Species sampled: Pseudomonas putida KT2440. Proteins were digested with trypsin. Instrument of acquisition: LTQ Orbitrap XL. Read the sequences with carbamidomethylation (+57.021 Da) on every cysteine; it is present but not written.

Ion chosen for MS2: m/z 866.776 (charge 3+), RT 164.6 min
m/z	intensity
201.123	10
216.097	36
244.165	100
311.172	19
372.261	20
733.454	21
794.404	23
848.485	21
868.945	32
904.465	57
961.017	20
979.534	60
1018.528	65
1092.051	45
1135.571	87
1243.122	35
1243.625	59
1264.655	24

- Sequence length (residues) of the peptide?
  Its length is 23 residues.

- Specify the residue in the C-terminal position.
  Lysine, i.e. K.

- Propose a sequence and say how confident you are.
  1) ISQSFDIASKEQGEVMDFTLKPK | 99%

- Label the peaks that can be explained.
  {"244.165": "y2", "372.261": "y3", "733.454": "y6", "848.485": "y7", "979.534": "y8", "1264.655": "y11", "868.945": "y15++", "904.465": "y16++", "961.017": "y17++", "1018.528": "y18++", "1092.051": "y19++", "1135.571": "y20++", "1243.122": "y22++", "201.123": "b2", "311.172": "b3-H2O", "216.097": "int. SQ", "1243.625": "y22++ iso1"}

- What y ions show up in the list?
  y2, y3, y6, y7, y8, y11, y15, y16, y17, y18, y19, y20 and y22.

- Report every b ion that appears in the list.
  b2.

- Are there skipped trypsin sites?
  Yes: after K10 (1 in all).

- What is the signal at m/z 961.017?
  The peak at m/z 961.017 belongs to y17++, i.e. the last 17 residues (IASKEQGEVMDFTLKPK), charge 2+.